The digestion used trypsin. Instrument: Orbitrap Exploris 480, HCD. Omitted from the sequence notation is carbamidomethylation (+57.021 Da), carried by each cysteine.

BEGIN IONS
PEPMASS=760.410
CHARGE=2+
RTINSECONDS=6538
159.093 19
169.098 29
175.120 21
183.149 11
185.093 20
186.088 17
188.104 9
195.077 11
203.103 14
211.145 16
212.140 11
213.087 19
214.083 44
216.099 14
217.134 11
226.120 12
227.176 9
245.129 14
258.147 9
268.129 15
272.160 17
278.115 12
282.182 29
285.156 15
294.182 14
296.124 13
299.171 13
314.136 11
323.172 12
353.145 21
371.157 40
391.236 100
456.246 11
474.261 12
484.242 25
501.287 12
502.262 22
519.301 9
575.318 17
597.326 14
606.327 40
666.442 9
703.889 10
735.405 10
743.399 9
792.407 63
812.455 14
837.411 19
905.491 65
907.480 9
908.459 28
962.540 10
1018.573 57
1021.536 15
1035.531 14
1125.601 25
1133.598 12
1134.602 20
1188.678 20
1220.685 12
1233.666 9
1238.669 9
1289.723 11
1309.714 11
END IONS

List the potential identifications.
ETTGLLLWSQPFK (very high, 99%)

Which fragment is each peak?
294.182 is y2, 391.236 is y3, 519.301 is y4, 606.327 is y5, 792.407 is y6, 905.491 is y7, 1018.573 is y8, 1188.678 is y10, 1289.723 is y11, 501.287 is y4-18, 502.262 is y4-17, 213.087 is b2-18, 314.136 is b3-18, 371.157 is b4-18, 484.242 is b5-18, 597.326 is b6-18, 203.103 is a2, 188.104 is SQ-28 internal, 216.099 is SQ internal, 217.134 is PF-28 internal, 226.120 is QP internal, 227.176 is LL internal, 245.129 is PF internal, 272.160 is TGL internal, 159.093 is immonium W
Likely co-fragmented peptide: IPAIYNIQLAFEK, 2+, precursor 760.43. Ions: 211.145 is b2, 282.182 is b3, 735.405 is y6, 962.540 is y8, 1125.601 is y9, 1309.714 is y11